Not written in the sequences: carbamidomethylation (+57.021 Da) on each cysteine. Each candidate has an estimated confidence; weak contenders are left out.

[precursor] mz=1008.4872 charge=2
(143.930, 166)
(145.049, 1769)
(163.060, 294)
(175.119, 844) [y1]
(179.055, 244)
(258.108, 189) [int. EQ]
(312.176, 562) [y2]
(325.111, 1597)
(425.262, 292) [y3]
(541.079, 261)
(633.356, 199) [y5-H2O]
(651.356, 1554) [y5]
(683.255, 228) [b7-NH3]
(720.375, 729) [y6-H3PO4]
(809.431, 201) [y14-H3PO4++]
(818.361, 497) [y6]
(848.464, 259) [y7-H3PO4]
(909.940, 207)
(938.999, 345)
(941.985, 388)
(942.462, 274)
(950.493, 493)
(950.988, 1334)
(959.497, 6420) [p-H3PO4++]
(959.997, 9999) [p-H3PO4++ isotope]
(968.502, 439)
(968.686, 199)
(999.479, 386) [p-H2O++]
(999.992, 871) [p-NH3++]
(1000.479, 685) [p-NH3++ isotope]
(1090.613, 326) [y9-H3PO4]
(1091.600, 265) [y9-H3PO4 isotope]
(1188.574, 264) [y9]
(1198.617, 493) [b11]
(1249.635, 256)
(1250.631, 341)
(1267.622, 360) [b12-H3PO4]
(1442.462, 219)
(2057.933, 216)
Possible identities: {"GNEQEAAKNKKS[Phospho]PEIHR": "99%"}
Elemental formula: C80H135N28O31P
Theoretical neutral mass: 2014.9586 Da
Precursor error: +0.6 ppm
Backbone bonds with an ion: 6 of 16
Source protein: Thyroid hormone receptor-associated protein 3 (Thrap3, Q569Z6)
Order not shown by the fragments: G1-K8, N9-K11, P13-E14

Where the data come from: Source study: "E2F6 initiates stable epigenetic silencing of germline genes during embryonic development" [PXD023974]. The specimen is from Mus musculus. Anti-HA microbead immunoprecipitation from 1 mg nuclear extract, SDS elution, methanol/ammonium acetate precipitation, trypsin digestion; nanoLC-MS/MS on EASY-nLC 1000 with Q Exactive Plus, 160 min gradient; Mascot/Proline identification, spectral count quantification. Conditions of this sample: strain: E14TG2a embryonic stem cells; material: nuclear extract; genotype: control (no tagged E2F6); treatment: anti-HA immunoprecipitation. Mass spectrometer used: Q Exactive Plus.